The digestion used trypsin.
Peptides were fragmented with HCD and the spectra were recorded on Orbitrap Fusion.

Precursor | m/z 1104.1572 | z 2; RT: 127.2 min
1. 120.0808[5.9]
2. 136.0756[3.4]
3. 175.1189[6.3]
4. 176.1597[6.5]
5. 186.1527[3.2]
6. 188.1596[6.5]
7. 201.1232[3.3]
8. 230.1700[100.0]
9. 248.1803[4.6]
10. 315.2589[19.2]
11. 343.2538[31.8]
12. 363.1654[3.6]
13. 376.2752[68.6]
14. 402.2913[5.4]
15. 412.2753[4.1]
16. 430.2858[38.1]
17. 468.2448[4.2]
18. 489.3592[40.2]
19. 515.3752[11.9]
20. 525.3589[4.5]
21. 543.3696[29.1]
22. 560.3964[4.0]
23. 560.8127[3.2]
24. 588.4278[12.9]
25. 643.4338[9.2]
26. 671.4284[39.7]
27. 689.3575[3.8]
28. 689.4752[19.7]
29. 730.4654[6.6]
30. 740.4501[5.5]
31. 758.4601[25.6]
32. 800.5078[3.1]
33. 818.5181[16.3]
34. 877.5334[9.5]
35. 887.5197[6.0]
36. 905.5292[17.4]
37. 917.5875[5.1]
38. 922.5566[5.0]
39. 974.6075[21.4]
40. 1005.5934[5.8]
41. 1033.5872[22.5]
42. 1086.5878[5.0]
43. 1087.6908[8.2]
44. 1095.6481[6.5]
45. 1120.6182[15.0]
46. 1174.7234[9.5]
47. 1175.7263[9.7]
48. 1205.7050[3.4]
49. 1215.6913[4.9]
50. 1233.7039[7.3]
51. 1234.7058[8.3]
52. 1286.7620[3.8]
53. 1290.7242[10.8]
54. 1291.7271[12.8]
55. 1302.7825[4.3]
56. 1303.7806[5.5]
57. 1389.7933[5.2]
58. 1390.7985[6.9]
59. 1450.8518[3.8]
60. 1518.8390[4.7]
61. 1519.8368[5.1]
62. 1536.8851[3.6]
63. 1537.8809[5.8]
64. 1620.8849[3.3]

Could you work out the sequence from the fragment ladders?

Converting the precursor at m/z 1104.1572 (2+) to neutral mass gives 2206.300 Da.

y series, read from the C-terminus, starting from water plus a proton (19.018):
y1 376.2752: +357.2574 = K(+229.16)
y2 489.3592: +113.0840 = L/I
y3 588.4278: +99.0686 = V
y4 689.4752: +101.0474 = T
y5 818.5181: +129.0429 = E
y6 917.5875: +99.0694 = V
y7 974.6075: +57.0200 = G
y8 1087.6908: +113.0833 = L/I
y9 1174.7234: +87.0326 = S
y10 1302.7825: +128.0591 = Q
y12 1536.8851: +234.1026 = a gap consistent with A + Y, or F + S, or H + P
What is left from the last y ion to MH+: 670.42 = residues not identified by this step

b ladder, starting at 1.007 for a proton, read from the N-terminus:
b1 343.2538: +342.2465 = L/I with the terminal +229.16
b2 430.2858: +87.0320 = S
b3 543.3696: +113.0838 = L/I
b4 671.4284: +128.0588 = Q
b5 758.4601: +87.0317 = S
b6 905.5292: +147.0691 = F
b7 1033.5872: +128.0580 = Q
b8 1120.6182: +87.0310 = S
b9 1233.7039: +113.0857 = L/I
b10 1290.7242: +57.0203 = G
b11 1389.7933: +99.0691 = V
b12 1518.8390: +129.0457 = E

The peptide comes out as [TMT6plex]-LSLQSFQSLGVETVIK[TMT6plex], calculated mass 2206.298 Da. Telling L from I takes more than these masses.

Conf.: 99%
Identified fragments: 120.0808: imm(F); 201.1232: internal-SL; 230.1700: whole tag; 315.2589: a1; 343.2538: b1; 363.1654: internal-QSF; 376.2752: y1; 402.2913: a2; 412.2753: b2-H2O; 430.2858: b2; 489.3592: y2; 515.3752: a3; 525.3589: b3-H2O; 543.3696: b3; 588.4278: y3; 643.4338: a4; 671.4284: b4; 689.4752: y4; 730.4654: a5; 740.4501: b5-H2O; 758.4601: b5; 800.5078: y5-H2O; 818.5181: y5; 877.5334: a6; 887.5197: b6-H2O; 905.5292: b6; 917.5875: y6; 974.6075: y7; 1005.5934: a7; 1033.5872: b7; 1087.6908: y8; 1095.6481: precursor-NH3^2; 1120.6182: b8; 1174.7234: y9; 1175.7263: y9+i; 1205.7050: a9; 1215.6913: b9-H2O; 1233.7039: b9; 1234.7058: b9+i; 1290.7242: b10; 1291.7271: b10+i; 1302.7825: y10; 1303.7806: y10+i; 1389.7933: b11; 1390.7985: b11+i; 1518.8390: b12; 1519.8368: b12+i; 1536.8851: y12; 1537.8809: y12+i